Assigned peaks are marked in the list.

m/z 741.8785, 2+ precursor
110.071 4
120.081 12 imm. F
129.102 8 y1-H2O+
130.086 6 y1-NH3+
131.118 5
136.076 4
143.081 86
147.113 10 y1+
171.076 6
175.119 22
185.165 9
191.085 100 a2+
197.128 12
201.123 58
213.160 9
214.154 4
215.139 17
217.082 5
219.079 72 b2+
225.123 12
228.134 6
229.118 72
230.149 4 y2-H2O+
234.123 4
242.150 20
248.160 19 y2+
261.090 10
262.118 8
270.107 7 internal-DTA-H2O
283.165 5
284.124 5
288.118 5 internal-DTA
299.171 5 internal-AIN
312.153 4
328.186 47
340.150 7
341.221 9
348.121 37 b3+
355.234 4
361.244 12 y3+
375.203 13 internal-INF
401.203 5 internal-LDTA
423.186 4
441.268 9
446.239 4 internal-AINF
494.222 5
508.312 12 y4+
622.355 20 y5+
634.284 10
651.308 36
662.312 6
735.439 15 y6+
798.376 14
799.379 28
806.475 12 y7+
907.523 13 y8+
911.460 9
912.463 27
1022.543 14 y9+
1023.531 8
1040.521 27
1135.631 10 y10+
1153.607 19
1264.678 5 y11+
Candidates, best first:
- SMELDTAINFLTK | very strong
Intensity explained: 39%; Backbone bonds with an ion: 11 of 12; Precursor neutral mass: 1481.742 Da

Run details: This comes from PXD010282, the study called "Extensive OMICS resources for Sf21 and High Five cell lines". Organisms in this study: Spodoptera frugiperda and Trichoplusia ni. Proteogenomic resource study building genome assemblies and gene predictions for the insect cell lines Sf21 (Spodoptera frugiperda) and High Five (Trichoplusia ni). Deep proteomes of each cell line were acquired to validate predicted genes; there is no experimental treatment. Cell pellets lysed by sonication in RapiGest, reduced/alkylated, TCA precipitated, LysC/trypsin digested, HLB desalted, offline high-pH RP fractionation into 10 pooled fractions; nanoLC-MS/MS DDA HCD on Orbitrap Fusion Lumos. The sample: strain: Sf21; material: cells; extract: tryptic peptides, high pH reversed-phase prefractionated; method: MaxQuant Andromeda peak list, HCD FTMS. The digesting enzyme was trypsin. Charge deconvolution was applied to those fragments whose charge was readable.